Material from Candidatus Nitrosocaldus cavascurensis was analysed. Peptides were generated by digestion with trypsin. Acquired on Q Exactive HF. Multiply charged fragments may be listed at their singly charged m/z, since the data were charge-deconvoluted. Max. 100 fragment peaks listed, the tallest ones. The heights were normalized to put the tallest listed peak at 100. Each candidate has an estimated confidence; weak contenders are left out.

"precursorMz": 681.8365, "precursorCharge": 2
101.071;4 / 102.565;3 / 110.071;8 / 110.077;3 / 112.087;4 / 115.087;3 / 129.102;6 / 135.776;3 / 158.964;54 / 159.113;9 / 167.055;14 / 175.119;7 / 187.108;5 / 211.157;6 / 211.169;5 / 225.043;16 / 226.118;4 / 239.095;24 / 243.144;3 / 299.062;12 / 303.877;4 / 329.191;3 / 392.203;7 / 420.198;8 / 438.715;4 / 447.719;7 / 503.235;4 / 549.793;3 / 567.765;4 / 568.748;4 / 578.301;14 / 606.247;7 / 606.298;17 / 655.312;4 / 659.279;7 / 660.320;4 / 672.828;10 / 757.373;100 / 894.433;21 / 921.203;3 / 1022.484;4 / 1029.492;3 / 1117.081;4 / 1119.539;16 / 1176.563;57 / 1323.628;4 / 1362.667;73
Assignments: y1 175.12, y6 660.32, y7 757.37, y8 894.43, y8++ 447.72, y9 1022.48, y10 1119.54, y11 1176.56, b2 187.11, b6 606.30, y8-H2O++ 438.72, y9-NH3++ 503.24, b3-H2O 226.12, a2 159.11, a6 578.30, precursor-H2O++ 672.83, precursor 1362.67, internal-GPQH 420.20, immonium Q 101.07, immonium H 110.07, immonium R-NH3 112.09
Peptide: SVGPQHPGSGHFR - 99%
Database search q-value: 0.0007; Protein match: NADH-quinone oxidoreductase subunit D (nuoD, A0A2K5AP99); Measured neutral mass: 1361.658 Da; Cleavage: one end was not made by the enzyme; Order not fixed by the main ion series: S1-V2, G8-F12